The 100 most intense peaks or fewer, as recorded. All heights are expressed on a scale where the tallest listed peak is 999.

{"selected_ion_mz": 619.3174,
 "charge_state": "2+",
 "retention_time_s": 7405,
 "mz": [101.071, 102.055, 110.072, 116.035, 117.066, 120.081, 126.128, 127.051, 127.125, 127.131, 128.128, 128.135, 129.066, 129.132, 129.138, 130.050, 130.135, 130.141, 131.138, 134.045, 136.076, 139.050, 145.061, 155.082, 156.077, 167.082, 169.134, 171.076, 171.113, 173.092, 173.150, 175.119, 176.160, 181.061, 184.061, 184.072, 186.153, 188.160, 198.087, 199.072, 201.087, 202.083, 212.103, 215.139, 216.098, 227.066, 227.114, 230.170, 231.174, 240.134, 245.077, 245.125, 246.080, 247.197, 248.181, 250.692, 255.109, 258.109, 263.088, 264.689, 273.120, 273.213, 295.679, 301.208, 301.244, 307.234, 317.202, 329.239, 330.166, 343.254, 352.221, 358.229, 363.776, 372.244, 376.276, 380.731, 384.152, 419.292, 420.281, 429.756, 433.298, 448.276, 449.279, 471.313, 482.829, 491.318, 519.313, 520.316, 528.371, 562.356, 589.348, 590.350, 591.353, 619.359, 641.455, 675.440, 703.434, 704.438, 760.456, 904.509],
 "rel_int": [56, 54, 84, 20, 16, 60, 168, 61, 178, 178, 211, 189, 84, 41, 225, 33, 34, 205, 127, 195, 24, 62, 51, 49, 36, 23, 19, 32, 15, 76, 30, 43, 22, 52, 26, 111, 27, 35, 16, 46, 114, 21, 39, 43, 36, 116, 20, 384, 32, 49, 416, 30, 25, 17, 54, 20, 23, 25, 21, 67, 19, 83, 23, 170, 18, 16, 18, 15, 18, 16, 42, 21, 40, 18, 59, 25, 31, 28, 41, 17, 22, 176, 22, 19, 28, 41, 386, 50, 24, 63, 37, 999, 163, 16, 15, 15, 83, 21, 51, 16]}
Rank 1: [TMT6plex]-AFAAIGSGAED
Est. probability: 99%
Mods: a TMT 6/10/11-plex tag on the N-terminus; Formula: C51[13C]4H85N12[15N]O19; Backbone bonds with an ion: 9 of 10; Protein match: V-type proton ATPase subunit a (ATPVa, R1E918); Residues: 791-801; Measured neutral mass: 1236.620 Da; Peptide ends: one end was not made by the enzyme
Labelled peaks: 101.071 (int. GA-CO), 102.055 (Imm-E), 116.035 (y1-H2O), 117.066 (int. GS-CO), 120.081 (Imm-F), 126.128 (reporter), 127.051 (int. GS-H2O), 127.125 (reporter), 127.131 (reporter), 128.128 (reporter), 128.135 (reporter), 129.066 (int. GA), 129.132 (reporter), 129.138 (reporter), 130.135 (reporter), 130.141 (reporter), 131.138 (reporter), 134.045 (y1), 145.061 (int. GS), 171.113 (int. IG), 173.092 (int. AE-CO), 184.072 (int. GSG-H2O), 198.087 (int. SGA-H2O), 201.087 (int. AE), 202.083 (int. GSG), 216.098 (int. SGA), 230.170 (cleaved tag), 231.174 (cleaved tag+i), 245.077 (y2-H2O), 246.080 (y2-H2O+i), 258.109 (int. GAE), 263.088 (y2), 273.120 (int. GSGA), 273.213 (a1), 301.208 (b1), 420.281 (a2), 448.276 (b2), 449.279 (b2+i), 491.318 (a3), 519.313 (b3), 520.316 (b3+i), 562.356 (a4), 590.350 (b4), 591.353 (b4+i), 675.440 (a5), 703.434 (b5), 704.438 (b5+i), 760.456 (b6), 904.509 (b8)

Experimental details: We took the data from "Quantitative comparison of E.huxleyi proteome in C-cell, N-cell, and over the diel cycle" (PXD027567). The sample material stems from Emiliania huxleyi. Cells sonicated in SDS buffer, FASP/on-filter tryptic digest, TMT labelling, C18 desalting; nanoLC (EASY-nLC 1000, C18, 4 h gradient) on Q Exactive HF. Proteins were proteolysed with trypsin. Mass spectrometer: Q Exactive HF. Fragmentation method: HCD.